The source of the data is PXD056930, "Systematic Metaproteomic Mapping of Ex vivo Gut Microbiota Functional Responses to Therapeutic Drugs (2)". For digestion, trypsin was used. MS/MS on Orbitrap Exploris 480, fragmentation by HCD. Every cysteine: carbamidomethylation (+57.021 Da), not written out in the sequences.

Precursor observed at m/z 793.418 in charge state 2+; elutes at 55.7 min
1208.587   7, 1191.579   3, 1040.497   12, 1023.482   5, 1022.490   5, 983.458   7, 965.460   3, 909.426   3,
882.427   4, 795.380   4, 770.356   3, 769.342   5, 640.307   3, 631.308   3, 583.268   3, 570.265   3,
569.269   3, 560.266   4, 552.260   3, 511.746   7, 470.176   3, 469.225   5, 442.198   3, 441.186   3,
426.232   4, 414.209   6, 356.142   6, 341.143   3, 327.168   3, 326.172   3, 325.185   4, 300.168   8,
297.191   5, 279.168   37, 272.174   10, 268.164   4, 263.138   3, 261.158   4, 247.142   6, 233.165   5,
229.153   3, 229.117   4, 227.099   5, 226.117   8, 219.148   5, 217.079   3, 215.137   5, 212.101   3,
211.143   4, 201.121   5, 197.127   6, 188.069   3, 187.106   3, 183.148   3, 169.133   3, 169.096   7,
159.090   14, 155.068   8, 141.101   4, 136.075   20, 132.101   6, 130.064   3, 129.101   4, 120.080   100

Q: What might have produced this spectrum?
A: WLDPQELTGPAVFL
Confidence: 99%

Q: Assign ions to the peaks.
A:
| m/z | ion |
|---|---|
| 132.101 | y1 |
| 279.168 | y2 |
| 300.168 | b2 |
| 640.307 | b5 |
| 769.342 | b6 |
| 882.427 | b7 |
| 1040.497 | b9 |
| 1208.587 | b11 |
| 261.158 | y2-H2O |
| 965.460 | b8-H2O |
| 1022.490 | b9-H2O |
| 272.174 | a2 |
| 141.101 | int(PA-CO) |
| 169.096 | int(PA) |
| 197.127 | int(LT-H2O) |
| 201.121 | int(LD-CO) |
| 215.137 | int(LT) |
| 219.148 | int(VF-CO) |
| 226.117 | int(PQ) |
| 229.117 | int(LD) |
| 247.142 | int(VF) |
| 268.164 | int(PAV) |
| 325.185 | int(GPAV) |
| 341.143 | int(DPQ) |
| 120.080 | immonium F |
| 159.090 | immonium W |

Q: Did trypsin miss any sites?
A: No missed cleavages.